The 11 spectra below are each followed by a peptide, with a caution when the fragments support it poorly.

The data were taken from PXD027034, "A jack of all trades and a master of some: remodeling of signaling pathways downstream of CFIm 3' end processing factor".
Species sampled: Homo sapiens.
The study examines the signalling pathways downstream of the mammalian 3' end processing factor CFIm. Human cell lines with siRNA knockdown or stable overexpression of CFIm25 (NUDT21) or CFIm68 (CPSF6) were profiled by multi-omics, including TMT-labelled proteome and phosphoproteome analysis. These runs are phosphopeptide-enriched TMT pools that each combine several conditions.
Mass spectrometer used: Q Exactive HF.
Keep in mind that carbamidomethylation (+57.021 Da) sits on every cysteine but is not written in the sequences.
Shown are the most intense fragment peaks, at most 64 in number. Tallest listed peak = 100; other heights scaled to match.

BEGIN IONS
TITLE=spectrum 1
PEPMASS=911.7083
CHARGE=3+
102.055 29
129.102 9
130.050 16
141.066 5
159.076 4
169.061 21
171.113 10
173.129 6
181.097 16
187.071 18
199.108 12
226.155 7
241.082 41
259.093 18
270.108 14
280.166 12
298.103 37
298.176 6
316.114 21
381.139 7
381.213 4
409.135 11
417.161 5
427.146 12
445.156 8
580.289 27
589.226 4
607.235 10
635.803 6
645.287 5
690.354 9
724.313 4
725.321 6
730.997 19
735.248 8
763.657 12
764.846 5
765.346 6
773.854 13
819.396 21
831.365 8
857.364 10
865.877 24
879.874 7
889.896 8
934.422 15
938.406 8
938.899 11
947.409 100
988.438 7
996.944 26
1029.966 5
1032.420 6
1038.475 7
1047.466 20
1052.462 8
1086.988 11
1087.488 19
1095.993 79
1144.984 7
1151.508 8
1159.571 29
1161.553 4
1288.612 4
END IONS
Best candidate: EGEEPTVYS[+79.9663]DEEEPKDESARKND
ID confidence: near certain
Close rivals: -
Theoretical neutral mass: 2732.0974 Da
Source protein: Membrane-associated progesterone receptor component 1 (PGRMC1, O00264)
Precursor neutral mass: 2732.103 Da
Annotated peaks: y16-H3PO4²⁺ = 947.409; y19-H3PO4²⁺ = 1095.993; int. EE-H2O = 241.082; b3-H2O = 298.103; a1 = 102.055; y10 = 1159.571; y10²⁺ = 580.289; y17-H3PO4²⁺ = 996.944; y15-H3PO4²⁺ = 865.877; b3 = 316.114; y7 = 819.396; b2-H2O = 169.061; y18-H3PO4²⁺ = 1047.466; int. EE = 259.093; b2 = 187.071; int. PT-H2O = 181.097; y8 = 934.422; y13²⁺ = 773.854; int. PT = 199.108; b4-H2O = 427.146; int. PTV-H2O = 280.166; int. PT-CO = 171.113; y6 = 690.354; b4 = 445.156; y14²⁺ = 831.365; int. PK = 226.155; y19²⁺ = 1144.984; y13-NH3²⁺ = 765.346; y11-H2O²⁺ = 635.803; int. PTV = 298.176; y13-H2O²⁺ = 764.846; a4 = 417.161; y11 = 1288.612; a2 = 159.076; b7-H2O = 724.313

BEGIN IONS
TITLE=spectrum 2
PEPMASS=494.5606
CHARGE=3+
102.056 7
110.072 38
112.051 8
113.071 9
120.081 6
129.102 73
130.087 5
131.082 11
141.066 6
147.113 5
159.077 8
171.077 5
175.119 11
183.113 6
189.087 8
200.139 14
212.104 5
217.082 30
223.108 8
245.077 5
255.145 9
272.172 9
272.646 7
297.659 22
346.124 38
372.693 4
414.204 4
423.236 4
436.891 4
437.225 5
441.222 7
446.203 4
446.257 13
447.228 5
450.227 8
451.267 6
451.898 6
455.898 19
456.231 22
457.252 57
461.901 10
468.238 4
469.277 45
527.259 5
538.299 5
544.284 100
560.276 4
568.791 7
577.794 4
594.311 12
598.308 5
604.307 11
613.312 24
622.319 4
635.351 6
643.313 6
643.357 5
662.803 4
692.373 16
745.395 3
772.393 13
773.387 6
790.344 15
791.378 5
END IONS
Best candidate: GTASRST[+79.9663]FHGQPR
ID confidence: likely
Close rivals: GTASRS[+79.9663]TFHGQPR - long shot
The peaks do not settle the modification site.
Source protein: MAP/microtubule affinity-regulating kinase 3 (MARK3, P27448)
Precursor neutral mass: 1480.660 Da
Annotated peaks, taking the likeliest candidate: y4 = 457.252; imm(H) = 110.072; y11-H3PO4²⁺ = 613.312; y5²⁺ = 297.659; y5 = 594.311; a2 = 131.082; y1 = 175.119; precursor-H3PO4³⁺ = 461.901; y2-NH3 = 255.145; y2 = 272.172; b2 = 159.077; b7-H3PO4 = 643.313; imm(F) = 120.081; b2-H2O = 141.066; b3-H2O = 212.104; y10-H3PO4²⁺ = 577.794; b6 = 560.276

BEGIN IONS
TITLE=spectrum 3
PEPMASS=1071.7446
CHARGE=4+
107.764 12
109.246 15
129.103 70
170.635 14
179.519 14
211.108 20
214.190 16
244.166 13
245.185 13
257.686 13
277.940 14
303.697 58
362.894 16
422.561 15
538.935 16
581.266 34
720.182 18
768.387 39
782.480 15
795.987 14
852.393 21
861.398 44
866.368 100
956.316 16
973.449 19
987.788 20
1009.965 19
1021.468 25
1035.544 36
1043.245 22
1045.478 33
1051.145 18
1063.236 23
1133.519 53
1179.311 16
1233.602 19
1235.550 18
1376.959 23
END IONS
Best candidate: no reliable match
Precursor neutral mass: 4282.949 Da

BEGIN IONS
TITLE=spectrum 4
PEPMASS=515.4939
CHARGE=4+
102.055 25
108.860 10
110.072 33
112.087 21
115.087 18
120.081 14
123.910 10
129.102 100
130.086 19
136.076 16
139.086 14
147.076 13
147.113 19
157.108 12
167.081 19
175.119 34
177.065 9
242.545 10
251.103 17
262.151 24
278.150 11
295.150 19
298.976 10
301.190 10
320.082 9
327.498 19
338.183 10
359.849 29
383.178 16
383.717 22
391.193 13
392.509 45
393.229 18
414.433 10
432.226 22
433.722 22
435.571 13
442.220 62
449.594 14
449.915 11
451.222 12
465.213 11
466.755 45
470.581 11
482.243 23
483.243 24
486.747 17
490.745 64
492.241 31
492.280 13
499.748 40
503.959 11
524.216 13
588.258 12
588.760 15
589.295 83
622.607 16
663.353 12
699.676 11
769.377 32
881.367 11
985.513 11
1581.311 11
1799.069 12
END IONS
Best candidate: KRKHS[+79.9663]PSPPPPT[+79.9663]PTESR
ID confidence: toss-up
Close rivals: KRKHSPS[+79.9663]PPPPT[+79.9663]PTESR - long shot; KRKHS[+79.9663]PS[+79.9663]PPPPTPTESR - long shot
The peaks do not settle the modification site.
Source protein: SWI/SNF complex subunit SMARCC1 (SMARCC1, Q92922)
Precursor neutral mass: 2057.946 Da
Annotated peaks, taking the likeliest candidate: y5 = 589.295; b8-H2O²⁺ = 490.745; b7-H2O²⁺ = 442.220; b8²⁺ = 499.748; y1 = 175.119; imm(H) = 110.072; y7-H3PO4 = 769.377; y4 = 492.241; imm(E) = 102.055; y2 = 262.151; y9-H3PO4²⁺ = 482.243; y8-H3PO4²⁺ = 433.722; imm(R-NH3) = 112.087; y5²⁺ = 295.150; y3 = 391.193; b7²⁺ = 451.222; y1-H2O = 157.108

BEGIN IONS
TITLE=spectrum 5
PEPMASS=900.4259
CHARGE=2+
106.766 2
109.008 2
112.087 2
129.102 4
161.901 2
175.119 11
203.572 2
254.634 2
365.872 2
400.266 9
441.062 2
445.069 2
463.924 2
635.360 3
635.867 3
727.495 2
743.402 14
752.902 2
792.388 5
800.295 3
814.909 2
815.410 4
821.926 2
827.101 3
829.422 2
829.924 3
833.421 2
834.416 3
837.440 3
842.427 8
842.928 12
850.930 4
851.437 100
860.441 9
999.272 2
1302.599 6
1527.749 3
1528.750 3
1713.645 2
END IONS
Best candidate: unidentified
Precursor neutral mass: 1798.837 Da

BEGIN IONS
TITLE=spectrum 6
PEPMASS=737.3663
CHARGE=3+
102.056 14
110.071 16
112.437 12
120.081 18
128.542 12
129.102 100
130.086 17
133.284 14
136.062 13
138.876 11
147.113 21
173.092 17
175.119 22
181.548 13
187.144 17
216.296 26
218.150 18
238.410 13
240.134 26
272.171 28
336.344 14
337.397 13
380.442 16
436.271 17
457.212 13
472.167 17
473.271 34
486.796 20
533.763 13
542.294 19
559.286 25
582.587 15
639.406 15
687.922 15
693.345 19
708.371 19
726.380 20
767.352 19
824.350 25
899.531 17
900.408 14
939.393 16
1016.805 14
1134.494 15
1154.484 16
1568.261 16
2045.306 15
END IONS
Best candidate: no confident match
Precursor neutral mass: 2209.077 Da

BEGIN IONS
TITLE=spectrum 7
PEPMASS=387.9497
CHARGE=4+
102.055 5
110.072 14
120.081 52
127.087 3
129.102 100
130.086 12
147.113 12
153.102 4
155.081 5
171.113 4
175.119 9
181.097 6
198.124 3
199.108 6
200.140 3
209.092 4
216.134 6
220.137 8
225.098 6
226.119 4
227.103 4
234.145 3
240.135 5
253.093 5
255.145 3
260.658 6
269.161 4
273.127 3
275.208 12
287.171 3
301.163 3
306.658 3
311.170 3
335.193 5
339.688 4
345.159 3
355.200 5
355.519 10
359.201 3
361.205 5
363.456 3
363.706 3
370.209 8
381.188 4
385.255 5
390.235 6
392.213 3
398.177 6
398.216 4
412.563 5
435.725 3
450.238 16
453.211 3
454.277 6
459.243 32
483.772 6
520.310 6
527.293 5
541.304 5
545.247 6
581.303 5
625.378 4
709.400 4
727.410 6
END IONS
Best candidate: SKAT[+79.9663]PEKSLHDKK
ID confidence: very likely
Close rivals: SKATPEKS[+79.9663]LHDKK - long shot
The peaks do not settle the modification site.
Theoretical neutral mass: 1547.7709 Da
Source protein: DNA topoisomerase 2-beta (TOP2B, Q02880)
Precursor neutral mass: 1547.770 Da
Annotated peaks, taking the likeliest candidate: y1-H2O = 129.102; imm(H) = 110.072; y1 = 147.113; y1-NH3 = 130.086; y2 = 275.208; b4-H3PO4 = 370.209; b2 = 216.134; y6 = 727.410; b2-NH3 = 199.108; y8-H2O²⁺ = 483.772; y3 = 390.235; y9²⁺ = 541.304; y6-H2O²⁺ = 355.200; y9³⁺ = 361.205; imm(E) = 102.055; y4 = 527.293; b3-H2O = 269.161; y6-H2O = 709.400; int. HDK = 381.188; b3 = 287.171; b2-H2O = 198.124; precursor-H3PO4⁴⁺ isotope = 363.706; precursor-H3PO4⁴⁺ = 363.456; int. SLHD = 453.211; y4-H2O²⁺ = 255.145

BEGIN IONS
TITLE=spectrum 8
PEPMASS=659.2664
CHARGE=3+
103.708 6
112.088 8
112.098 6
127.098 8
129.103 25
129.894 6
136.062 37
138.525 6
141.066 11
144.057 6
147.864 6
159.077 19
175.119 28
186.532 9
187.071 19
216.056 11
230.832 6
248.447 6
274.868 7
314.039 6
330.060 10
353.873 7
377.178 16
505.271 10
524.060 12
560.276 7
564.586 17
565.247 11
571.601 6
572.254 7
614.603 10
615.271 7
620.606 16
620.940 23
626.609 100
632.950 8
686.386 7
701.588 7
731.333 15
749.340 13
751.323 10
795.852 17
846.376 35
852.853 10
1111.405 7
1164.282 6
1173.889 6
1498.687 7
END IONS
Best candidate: unknown
Precursor neutral mass: 1974.777 Da

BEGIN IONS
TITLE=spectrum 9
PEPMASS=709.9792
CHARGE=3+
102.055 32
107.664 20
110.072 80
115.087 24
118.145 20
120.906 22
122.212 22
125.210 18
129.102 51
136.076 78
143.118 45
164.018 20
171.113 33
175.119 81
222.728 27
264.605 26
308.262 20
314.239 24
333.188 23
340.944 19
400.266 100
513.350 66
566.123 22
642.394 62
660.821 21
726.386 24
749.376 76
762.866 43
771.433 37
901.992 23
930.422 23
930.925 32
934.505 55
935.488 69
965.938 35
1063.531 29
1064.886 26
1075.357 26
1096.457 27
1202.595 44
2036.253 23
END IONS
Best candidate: VASETHS[+79.9663]EGSEYEELPKR
ID confidence: long shot
Close rivals: VASET[+79.9663]HSEGSEYEELPKR - long shot; VASETHSEGS[+79.9663]EYEELPKR - long shot; VAS[+79.9663]ETHSEGSEYEELPKR - long shot
The peaks do not settle the modification site.
Source protein: Protein PRRC2B (PRRC2B, Q5JSZ5)
Precursor neutral mass: 2126.916 Da
Annotated peaks, taking the likeliest candidate: y3 = 400.266; y1 = 175.119; imm(H) = 110.072; imm(Y) = 136.076; y4 = 513.350; y5 = 642.394; y7 = 934.505; a2 = 143.118; y6 = 771.433; y17-H3PO4²⁺ = 965.938; b2 = 171.113; y16-H3PO4²⁺ isotope = 930.925; imm(E) = 102.055; y8 = 1063.531; b11-H3PO4 = 1096.457; y16-H3PO4²⁺ = 930.422

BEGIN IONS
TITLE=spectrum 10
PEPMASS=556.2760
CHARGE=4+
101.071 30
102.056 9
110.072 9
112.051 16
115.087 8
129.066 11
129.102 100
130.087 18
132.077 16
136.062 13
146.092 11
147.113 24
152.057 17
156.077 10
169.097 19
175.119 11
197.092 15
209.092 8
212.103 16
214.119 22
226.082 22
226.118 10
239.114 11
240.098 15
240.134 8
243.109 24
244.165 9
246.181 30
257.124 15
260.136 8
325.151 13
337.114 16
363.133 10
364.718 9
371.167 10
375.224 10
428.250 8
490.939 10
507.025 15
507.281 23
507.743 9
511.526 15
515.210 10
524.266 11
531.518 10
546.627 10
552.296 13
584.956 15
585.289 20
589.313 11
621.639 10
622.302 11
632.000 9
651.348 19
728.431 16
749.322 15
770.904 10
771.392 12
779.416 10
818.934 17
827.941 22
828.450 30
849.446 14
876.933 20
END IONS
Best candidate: unknown
Precursor neutral mass: 2221.075 Da

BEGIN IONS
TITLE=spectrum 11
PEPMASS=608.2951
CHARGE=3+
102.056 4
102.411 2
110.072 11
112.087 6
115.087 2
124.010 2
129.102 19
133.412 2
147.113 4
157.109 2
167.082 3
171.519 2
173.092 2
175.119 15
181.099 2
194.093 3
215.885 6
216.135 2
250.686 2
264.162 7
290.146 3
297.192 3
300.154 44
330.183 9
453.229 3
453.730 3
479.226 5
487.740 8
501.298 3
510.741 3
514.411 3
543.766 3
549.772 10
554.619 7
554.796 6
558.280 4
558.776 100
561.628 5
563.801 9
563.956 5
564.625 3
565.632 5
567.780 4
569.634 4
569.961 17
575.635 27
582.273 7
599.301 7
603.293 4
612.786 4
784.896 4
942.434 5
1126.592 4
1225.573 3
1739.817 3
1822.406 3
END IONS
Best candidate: unknown
Precursor neutral mass: 1821.863 Da